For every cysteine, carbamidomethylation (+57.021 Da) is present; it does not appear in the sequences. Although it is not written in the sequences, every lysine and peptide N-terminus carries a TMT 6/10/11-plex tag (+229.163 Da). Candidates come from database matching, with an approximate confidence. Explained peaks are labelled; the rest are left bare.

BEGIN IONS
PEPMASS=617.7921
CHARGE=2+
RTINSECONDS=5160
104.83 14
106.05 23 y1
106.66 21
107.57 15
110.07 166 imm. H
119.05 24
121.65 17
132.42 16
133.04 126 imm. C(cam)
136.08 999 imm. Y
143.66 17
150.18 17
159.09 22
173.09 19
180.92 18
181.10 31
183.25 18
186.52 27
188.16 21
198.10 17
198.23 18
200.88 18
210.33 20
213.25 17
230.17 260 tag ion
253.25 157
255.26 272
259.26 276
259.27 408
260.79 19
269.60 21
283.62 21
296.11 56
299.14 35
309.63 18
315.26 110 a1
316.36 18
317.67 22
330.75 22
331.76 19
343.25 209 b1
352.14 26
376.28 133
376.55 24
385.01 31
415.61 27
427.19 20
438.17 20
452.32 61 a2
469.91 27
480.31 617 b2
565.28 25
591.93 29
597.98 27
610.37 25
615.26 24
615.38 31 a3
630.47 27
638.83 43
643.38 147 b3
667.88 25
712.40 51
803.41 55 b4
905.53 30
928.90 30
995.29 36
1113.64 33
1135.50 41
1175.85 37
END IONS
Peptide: IHYCYYS (confidence 90%)
Modifications: only the fixed ones | Formula: C55[13C]4H80N11[15N]O15S | Calculated mass: 1233.5691 Da | Mass error: +0.4 ppm | Intensity explained: 52% | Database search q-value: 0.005 | Residues whose order the peaks leave open: none

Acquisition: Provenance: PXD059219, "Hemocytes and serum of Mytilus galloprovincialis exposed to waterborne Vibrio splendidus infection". The sample comes from Mytilus galloprovincialis. Mediterranean mussels were challenged with waterborne Vibrio splendidus for 24 hours and hemolymph proteomes were compared with unchallenged controls. Hemocytes and serum were analysed separately, each as a TMT 10-plex of 5 control and 5 infected pools, fractionated into 8 high-pH fractions. The proteins were cleaved with trypsin. Data acquired on LTQ Orbitrap Elite.